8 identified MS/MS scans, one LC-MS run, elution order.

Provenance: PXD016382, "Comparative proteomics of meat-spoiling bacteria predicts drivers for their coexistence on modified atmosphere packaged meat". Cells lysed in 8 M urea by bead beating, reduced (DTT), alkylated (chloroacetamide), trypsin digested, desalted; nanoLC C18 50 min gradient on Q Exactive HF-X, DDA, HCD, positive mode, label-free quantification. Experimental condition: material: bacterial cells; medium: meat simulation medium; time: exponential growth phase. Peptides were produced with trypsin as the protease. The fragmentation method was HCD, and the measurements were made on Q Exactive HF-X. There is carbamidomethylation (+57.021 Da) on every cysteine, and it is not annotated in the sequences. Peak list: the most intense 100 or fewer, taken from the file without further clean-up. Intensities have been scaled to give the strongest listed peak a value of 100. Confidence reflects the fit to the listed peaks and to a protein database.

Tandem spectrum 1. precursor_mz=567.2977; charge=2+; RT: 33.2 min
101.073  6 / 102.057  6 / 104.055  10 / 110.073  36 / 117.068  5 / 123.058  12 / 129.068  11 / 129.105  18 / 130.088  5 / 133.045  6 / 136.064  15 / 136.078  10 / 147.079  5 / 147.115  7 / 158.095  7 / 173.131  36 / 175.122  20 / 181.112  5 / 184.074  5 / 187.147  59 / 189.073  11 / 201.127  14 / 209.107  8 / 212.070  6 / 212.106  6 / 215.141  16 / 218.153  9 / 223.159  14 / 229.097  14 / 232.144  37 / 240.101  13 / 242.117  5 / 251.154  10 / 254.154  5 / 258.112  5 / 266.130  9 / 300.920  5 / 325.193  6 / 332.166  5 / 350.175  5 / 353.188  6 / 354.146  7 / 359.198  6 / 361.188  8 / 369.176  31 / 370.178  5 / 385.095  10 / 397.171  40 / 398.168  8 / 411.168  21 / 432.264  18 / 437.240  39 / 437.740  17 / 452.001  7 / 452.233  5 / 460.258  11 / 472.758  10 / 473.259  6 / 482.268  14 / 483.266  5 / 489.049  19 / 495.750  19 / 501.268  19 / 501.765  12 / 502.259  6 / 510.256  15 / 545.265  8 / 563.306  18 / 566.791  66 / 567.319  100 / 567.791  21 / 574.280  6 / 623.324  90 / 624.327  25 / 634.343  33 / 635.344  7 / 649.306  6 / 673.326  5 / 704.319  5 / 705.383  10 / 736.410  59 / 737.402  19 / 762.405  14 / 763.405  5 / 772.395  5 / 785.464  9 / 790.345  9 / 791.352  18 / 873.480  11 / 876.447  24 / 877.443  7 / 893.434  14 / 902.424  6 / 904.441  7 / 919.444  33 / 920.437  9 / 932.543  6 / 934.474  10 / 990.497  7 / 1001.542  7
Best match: MGAHIYVEGR isolated at M+1
Certainty: 90%
Lower-ranked matches: none
Peak annotations:
175.122,y1
232.144,y2
361.188,y3
460.258,y4
623.324,y5
736.410,y6
437.240,y7 2+
472.758,y8 2+
501.268,y9 2+
189.073,b2
397.171,b4
510.256,b5
673.326,b6
772.395,b7
158.095,y1-NH3
369.176,a4
566.791,p 2+
266.130,int. GAH
102.057,E immonium
104.055,M immonium
110.073,H immonium
136.078,Y immonium
370.178,a4 iso1
437.740,y7 2+ iso1
473.259,y8 2+ iso1
624.327,y5 iso1
Probably co-isolated: EQNGAAMSLGR (2+, m/z 567.28): b2 258.112, y4 432.264, y5 563.306, y6 634.343, y7 705.383, y8 762.405, y9 876.447

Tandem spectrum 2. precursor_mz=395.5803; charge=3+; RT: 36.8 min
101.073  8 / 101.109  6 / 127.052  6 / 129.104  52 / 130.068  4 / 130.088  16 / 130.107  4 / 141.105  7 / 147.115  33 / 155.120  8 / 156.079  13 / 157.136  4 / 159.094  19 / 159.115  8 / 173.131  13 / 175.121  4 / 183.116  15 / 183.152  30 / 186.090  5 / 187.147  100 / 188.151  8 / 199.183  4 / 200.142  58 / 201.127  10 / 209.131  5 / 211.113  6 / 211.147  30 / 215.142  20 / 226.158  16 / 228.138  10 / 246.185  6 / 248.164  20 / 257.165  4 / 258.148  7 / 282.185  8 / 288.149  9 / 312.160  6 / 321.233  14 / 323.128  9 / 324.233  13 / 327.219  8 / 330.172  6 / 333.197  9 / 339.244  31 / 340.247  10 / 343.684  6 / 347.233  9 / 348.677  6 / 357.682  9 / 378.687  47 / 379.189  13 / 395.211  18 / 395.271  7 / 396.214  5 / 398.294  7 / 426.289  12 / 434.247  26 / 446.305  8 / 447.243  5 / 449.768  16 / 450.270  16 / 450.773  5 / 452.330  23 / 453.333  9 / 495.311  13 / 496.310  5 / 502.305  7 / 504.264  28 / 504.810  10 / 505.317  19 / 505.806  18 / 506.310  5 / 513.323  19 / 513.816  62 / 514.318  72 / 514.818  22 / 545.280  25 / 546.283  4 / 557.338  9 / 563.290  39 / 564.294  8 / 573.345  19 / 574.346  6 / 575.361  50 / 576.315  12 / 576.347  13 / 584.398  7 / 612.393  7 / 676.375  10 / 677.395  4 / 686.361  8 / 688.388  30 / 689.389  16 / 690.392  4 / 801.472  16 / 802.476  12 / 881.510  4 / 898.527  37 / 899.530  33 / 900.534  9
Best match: RLGVSVANIQK
Certainty: 90%
Lower-ranked matches: none
Peak annotations:
147.115,y1
502.305,y4
573.345,y5
327.219,b3
426.289,b4
513.323,b5
257.165,b5 2+
612.393,b6
129.104,y1-H2O
130.088,y1-NH3
258.148,y2-NH3
495.311,b5-H2O
398.294,a4
584.398,a6
101.073,Q immonium
101.109,K immonium
130.107,y1-H2O iso1
496.310,b5-H2O iso1
574.346,y5 iso1

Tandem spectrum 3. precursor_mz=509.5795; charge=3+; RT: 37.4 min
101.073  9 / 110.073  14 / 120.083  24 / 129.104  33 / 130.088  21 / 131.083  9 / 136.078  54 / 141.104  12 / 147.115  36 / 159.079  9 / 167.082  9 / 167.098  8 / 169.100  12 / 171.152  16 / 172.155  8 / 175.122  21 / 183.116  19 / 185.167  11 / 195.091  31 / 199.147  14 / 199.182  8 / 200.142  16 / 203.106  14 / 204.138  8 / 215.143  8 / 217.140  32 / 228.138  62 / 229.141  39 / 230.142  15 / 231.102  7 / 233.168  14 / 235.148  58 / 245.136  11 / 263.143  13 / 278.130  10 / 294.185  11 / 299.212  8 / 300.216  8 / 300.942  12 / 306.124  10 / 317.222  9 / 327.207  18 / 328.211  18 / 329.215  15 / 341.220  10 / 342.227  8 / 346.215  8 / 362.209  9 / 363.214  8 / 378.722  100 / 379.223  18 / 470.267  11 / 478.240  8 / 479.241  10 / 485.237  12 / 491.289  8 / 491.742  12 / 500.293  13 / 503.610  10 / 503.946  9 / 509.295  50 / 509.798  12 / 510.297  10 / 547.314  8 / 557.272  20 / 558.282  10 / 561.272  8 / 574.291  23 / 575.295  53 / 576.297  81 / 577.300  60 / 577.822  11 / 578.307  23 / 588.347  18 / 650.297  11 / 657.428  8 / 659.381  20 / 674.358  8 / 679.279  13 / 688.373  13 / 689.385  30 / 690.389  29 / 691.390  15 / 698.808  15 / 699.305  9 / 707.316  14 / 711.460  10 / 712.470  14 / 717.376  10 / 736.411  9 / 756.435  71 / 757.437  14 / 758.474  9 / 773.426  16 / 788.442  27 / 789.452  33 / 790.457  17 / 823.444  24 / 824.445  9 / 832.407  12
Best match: INADGSHDLNWER
Certainty: 90%
Lower-ranked matches: none
Peak annotations:
175.122,y1
717.376,y5
832.407,y6
485.237,y7 2+
557.272,y9 2+
650.297,y11 2+
707.316,y12 2+
228.138,b2
698.808,y12-NH3 2+
200.142,a2
110.073,H immonium
699.305,y12-NH3 2+ iso1

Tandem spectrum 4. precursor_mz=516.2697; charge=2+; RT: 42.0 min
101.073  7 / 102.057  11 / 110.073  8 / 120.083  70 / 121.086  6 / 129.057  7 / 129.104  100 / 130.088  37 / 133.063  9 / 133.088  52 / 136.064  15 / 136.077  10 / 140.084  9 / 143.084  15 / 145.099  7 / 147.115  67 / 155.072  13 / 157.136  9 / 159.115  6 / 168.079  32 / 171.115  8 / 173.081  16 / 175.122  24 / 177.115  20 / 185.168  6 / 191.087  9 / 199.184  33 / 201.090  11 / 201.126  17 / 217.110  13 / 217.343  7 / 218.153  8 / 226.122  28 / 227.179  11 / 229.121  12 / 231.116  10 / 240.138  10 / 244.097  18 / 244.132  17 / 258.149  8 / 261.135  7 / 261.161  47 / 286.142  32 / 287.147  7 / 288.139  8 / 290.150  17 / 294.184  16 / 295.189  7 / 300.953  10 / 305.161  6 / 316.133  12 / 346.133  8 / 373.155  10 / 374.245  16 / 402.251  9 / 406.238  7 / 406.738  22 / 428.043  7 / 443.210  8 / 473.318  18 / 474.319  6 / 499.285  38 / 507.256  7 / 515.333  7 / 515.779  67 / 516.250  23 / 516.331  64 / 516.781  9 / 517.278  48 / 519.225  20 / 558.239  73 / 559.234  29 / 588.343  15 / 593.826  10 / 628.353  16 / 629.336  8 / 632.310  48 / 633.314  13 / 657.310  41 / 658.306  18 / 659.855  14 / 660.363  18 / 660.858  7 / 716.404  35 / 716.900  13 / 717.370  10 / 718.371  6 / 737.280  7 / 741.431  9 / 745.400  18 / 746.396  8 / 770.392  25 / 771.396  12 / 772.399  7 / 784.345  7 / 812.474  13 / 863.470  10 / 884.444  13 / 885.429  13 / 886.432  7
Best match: [Gln->pyro-Glu]-QGFGADVLNK
Certainty: 99%
Lower-ranked matches: none
Peak annotations:
147.115,y1
261.161,y2
374.245,y3
473.318,y4
588.343,y5
716.404,y7
863.470,y8
316.133,b3
373.155,b4
885.429,b9
129.104,y1-H2O
130.088,y1-NH3
244.132,y2-NH3
288.139,a3
101.073,Q immonium
120.083,F immonium
121.086,F immonium iso1
474.319,y4 iso1
886.432,b9 iso1

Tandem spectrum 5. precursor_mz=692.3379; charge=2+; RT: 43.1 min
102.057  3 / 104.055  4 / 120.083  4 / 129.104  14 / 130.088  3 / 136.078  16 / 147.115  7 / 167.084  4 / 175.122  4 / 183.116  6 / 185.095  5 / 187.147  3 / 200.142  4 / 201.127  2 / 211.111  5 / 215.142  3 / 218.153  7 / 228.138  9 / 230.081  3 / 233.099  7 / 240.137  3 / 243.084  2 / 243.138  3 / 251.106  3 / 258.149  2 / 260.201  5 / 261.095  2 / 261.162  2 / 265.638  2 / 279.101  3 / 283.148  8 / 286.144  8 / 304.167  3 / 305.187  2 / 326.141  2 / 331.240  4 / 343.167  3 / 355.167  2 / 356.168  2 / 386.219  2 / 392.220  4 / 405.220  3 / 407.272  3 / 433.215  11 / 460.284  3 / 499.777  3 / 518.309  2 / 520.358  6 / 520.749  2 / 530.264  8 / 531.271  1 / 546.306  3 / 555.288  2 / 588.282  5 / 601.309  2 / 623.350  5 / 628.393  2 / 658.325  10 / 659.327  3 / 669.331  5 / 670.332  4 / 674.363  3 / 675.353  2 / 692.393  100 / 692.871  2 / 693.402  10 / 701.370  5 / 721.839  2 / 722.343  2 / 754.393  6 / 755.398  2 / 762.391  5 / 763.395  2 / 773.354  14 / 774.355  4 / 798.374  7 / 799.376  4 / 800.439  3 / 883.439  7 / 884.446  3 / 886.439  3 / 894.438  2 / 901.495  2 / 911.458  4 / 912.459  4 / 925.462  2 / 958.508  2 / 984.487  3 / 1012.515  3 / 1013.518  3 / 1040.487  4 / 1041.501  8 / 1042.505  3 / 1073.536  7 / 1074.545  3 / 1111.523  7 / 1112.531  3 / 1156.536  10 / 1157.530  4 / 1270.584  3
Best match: LNDGTEMYEIAK
Certainty: 99%
Lower-ranked matches: none
Peak annotations:
147.115,y1
218.153,y2
331.240,y3
460.284,y4
623.350,y5
754.393,y6
883.439,y7
984.487,y8
1041.501,y9
1156.536,y10
1270.584,y11
228.138,b2
343.167,b3
129.104,y1-H2O
130.088,y1-NH3
201.127,y2-NH3
433.215,y7-H2O 2+
211.111,b2-NH3
326.141,b3-NH3
200.142,a2
102.057,E immonium
104.055,M immonium
136.078,Y immonium
755.398,y6 iso1
884.446,y7 iso1
1042.505,y9 iso1
1157.530,y10 iso1
Probably co-isolated: EMLEKPNSMTLENYSSAK (3+, m/z 691.34): b2 261.095, y3 305.187, y4 392.220, y5 555.288, y6 669.331, y7 798.374, y8 911.458, y9 1012.515

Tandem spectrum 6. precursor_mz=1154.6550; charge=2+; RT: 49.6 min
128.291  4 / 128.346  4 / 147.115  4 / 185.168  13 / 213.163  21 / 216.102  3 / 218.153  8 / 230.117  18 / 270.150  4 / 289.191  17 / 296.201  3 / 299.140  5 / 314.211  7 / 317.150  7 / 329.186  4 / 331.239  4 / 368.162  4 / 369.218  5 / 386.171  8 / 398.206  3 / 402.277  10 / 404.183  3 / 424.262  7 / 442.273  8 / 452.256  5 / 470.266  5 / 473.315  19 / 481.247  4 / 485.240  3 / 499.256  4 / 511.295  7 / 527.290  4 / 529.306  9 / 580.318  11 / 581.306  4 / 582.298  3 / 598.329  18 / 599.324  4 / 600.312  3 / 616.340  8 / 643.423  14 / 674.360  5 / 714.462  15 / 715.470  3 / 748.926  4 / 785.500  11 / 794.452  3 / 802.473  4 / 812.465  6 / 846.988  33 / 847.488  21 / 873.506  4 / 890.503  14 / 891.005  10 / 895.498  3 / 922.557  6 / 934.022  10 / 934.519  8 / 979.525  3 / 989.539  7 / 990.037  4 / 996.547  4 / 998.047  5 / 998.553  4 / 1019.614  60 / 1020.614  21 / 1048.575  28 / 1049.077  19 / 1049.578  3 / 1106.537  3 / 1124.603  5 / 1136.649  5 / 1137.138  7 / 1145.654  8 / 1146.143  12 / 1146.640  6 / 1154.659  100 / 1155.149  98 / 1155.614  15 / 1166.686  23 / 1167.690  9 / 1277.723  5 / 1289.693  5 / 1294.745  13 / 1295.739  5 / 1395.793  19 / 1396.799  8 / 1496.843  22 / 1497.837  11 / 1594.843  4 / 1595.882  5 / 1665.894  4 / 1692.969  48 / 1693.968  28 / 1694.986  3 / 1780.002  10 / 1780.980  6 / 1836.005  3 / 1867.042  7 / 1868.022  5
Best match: IVTQSSPVTTQFPHAAGIALAAK
Certainty: 99%
Lower-ranked matches: none
Peak annotations:
147.115,y1
218.153,y2
289.191,y3
402.277,y4
473.315,y5
643.423,y7
714.462,y8
785.500,y9
922.557,y10
1019.614,y11
1166.686,y12
1294.745,y13
1395.793,y14
1496.843,y15
748.926,y15 2+
1692.969,y17
846.988,y17 2+
1780.002,y18
890.503,y18 2+
1867.042,y19
934.022,y19 2+
998.047,y20 2+
1048.575,y21 2+
213.163,b2
314.211,b3
442.273,b4
529.306,b5
616.340,b6
812.465,b8
1289.693,b12
1594.843,b15
1665.894,b16
1836.005,b18
1277.723,y13-NH3
989.539,y20-NH3 2+
296.201,b3-H2O
424.262,b4-H2O
511.295,b5-H2O
598.329,b6-H2O
794.452,b8-H2O
895.498,b9-H2O
996.547,b10-H2O
1124.603,b11-H2O
185.168,a2
1145.654,p-H2O 2+
1154.659,p 2+
216.102,int. QS
230.117,int. TQ
299.140,int. TQS-H2O
317.150,int. TQS
329.186,int. VTQ
404.183,int. TQSS
527.290,int. PVTTQ
674.360,int. PVTTQF
715.470,y8 iso1
847.488,y17 2+ iso1
891.005,y18 2+ iso1
934.519,y19 2+ iso1
990.037,y20-NH3 2+ iso1
998.553,y20 2+ iso1
1020.614,y11 iso1
1049.077,y21 2+ iso1
1049.578,y21 2+ iso2
1167.690,y12 iso1
1295.739,y13 iso1
1396.799,y14 iso1
1497.837,y15 iso1
1693.968,y17 iso1

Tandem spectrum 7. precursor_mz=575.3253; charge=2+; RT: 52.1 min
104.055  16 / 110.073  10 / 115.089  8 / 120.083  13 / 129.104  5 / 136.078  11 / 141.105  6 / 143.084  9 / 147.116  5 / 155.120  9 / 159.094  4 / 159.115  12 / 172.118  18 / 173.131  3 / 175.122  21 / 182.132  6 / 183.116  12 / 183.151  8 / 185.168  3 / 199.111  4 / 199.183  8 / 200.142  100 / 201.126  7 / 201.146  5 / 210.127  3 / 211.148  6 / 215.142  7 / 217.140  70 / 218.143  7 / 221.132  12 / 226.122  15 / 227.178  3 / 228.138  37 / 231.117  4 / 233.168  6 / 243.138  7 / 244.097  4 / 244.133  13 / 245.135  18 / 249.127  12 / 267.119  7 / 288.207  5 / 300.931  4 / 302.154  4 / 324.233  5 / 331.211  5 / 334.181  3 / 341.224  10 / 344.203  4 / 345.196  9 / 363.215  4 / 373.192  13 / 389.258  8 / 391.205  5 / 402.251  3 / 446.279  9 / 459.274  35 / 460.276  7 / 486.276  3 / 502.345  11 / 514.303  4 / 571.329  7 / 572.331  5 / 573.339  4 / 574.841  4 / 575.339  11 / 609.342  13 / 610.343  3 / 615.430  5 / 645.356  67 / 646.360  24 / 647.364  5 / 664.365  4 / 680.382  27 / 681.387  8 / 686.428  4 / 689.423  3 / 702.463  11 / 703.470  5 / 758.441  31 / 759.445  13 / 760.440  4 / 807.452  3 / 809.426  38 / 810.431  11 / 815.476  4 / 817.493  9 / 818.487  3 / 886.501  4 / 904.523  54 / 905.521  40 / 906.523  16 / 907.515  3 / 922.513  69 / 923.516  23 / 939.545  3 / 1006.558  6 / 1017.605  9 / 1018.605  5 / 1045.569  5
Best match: NILEAYGLTR
Certainty: 98%
Lower-ranked matches: none
Peak annotations:
175.122,y1
389.258,y3
446.279,y4
609.342,y5
680.382,y6
809.426,y7
922.513,y8
228.138,b2
341.224,b3
210.127,b2-H2O
200.142,a2
334.181,int. YGL
136.078,Y immonium
201.146,a2 iso1
610.343,y5 iso1
681.387,y6 iso1
810.431,y7 iso1
923.516,y8 iso1
Probably co-isolated: AATFIWGAGVR (2+, m/z 574.82): b2 143.084, b3 244.133, y3 331.211, b4 391.205, y4 402.251, y5 459.274, y6 645.356, y7 758.441, y9 1006.558

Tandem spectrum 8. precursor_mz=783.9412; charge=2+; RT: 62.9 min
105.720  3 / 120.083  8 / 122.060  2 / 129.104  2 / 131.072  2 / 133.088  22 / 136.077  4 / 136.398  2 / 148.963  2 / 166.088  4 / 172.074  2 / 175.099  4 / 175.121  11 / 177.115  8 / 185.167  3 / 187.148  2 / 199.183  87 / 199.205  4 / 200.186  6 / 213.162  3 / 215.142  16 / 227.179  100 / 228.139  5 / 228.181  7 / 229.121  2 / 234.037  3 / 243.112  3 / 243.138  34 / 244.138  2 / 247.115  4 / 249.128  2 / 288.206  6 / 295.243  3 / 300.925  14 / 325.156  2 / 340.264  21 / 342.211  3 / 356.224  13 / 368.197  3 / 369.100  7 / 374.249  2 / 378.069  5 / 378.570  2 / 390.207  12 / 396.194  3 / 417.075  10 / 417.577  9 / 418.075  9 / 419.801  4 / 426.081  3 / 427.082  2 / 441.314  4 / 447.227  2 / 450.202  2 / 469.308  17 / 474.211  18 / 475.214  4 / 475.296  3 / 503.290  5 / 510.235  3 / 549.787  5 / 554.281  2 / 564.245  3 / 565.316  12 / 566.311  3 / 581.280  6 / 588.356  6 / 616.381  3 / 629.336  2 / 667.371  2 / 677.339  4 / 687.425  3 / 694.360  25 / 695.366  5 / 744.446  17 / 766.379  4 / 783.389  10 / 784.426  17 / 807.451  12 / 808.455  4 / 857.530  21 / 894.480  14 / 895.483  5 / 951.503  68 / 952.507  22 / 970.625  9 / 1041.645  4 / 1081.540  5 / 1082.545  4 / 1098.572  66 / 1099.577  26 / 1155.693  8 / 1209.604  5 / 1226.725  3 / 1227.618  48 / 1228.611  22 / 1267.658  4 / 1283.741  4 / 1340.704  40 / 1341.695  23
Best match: IIIEFGSIENYLR
Certainty: 99%
Lower-ranked matches: none
Peak annotations:
175.121,y1
288.206,y2
565.316,y4
694.360,y5
807.451,y6
894.480,y7
951.503,y8
1098.572,y9
549.787,y9 2+
1227.618,y10
1340.704,y11
227.179,b2
340.264,b3
469.308,b4
616.381,b5
677.339,y5-NH3
1081.540,y9-NH3
1209.604,y10-H2O
199.183,a2
441.314,a4
215.142,int. IE-CO
243.138,int. IE
356.224,int. IIE
390.207,int. IEF
447.227,int. IEFG
503.290,int. IIEF
120.083,F immonium
136.077,Y immonium
200.186,a2 iso1
228.181,b2 iso1
695.366,y5 iso1
808.455,y6 iso1
895.483,y7 iso1
952.507,y8 iso1
1082.545,y9-NH3 iso1
1099.577,y9 iso1
1228.611,y10 iso1
Probably co-isolated: GNLGANAILGVSIAAAR (2+, m/z 784.46): b2 172.074, y6 588.356, y7 687.425, y8 744.446, y9 857.530, y12 1155.693